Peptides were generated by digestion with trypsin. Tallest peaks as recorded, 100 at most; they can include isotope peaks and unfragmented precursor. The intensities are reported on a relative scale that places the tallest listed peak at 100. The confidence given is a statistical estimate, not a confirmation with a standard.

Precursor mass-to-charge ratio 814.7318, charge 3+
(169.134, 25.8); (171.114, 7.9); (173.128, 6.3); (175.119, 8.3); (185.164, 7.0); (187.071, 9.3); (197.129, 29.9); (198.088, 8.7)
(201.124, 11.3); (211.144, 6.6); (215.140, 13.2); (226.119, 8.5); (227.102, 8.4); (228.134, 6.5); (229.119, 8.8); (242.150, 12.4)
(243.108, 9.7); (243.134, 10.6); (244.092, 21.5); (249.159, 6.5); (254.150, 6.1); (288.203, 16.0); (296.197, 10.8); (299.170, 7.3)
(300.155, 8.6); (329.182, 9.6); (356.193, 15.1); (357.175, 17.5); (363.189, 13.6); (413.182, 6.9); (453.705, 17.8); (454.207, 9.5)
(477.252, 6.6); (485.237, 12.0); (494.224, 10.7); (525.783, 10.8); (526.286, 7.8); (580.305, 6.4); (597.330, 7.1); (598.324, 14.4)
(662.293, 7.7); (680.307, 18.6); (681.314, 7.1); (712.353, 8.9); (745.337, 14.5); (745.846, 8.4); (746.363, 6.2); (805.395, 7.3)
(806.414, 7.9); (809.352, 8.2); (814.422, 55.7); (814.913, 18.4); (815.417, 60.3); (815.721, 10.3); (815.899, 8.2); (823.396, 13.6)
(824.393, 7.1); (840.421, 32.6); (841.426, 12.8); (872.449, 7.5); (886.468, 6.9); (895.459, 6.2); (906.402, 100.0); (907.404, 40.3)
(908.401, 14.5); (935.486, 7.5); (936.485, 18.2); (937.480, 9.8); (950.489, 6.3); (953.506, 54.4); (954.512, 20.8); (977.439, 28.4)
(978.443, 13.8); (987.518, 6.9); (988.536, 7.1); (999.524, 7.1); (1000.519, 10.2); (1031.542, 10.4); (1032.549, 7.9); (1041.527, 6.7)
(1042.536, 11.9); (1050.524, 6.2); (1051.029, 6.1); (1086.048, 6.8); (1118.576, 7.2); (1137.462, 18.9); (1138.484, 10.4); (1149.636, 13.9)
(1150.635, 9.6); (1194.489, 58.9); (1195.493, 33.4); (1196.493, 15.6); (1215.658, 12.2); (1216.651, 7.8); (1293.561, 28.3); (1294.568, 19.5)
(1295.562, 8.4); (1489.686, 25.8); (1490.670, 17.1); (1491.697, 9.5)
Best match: DAGLQINQLPVVGC(cam)APEWMSEK
Est. probability: 0.99
Mods: carbamidomethylation on C14
Chemical formula: C106H168N28O34S2
Calculated mass: 2441.1719 Da
Share of listed intensity explained: 66%
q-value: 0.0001
Precursor neutral mass: 2441.174 Da
Residues whose order the peaks leave open: D1-A2, P10-V11, S20-K22
Peak identities: y3 at 363.19 | y4 at 494.22 | y5 at 680.31 | y6 at 809.35 | y7 at 906.40 | y7^2 at 453.71 | y8 at 977.44 | y9 at 1137.46 | y10 at 1194.49 | y11 at 1293.56 | y13 at 1489.69 | y13^2 at 745.34 | b2 at 187.07 | b3 at 244.09 | b4 at 357.18 | b5 at 485.24 | b6 at 598.32 | b7 at 712.35 | b8 at 840.42 | b9 at 953.51 | b11 at 1149.64 | y5-H2O at 662.29 | b6-H2O at 580.31 | b8-NH3 at 823.40 | b9-H2O at 935.49 | b9-NH3 at 936.49 | a4 at 329.18 | int(PV-CO) at 169.13 | int(GL) at 171.11 | int(PV) at 197.13 | int(LP) at 211.14 | int(PE) at 227.10 | int(IN) at 228.13 | int(LQ) at 242.15 | int(NQ) at 243.11 | int(PVV) at 296.20 | int(GLQ) at 299.17 | int(QIN) at 356.19 | int(PEW) at 413.18 | y7^2 iso1 at 454.21 | y5 iso1 at 681.31 | y13^2 iso1 at 745.85 | b8-NH3 iso1 at 824.39 | b8 iso1 at 841.43 | y7 iso1 at 907.40 | y7 iso2 at 908.40 | b9-NH3 iso1 at 937.48 | b9 iso1 at 954.51 | y8 iso1 at 978.44 | b11 iso1 at 1150.64 | y10 iso1 at 1195.49 | y10 iso2 at 1196.49 | y11 iso1 at 1294.57 | y11 iso2 at 1295.56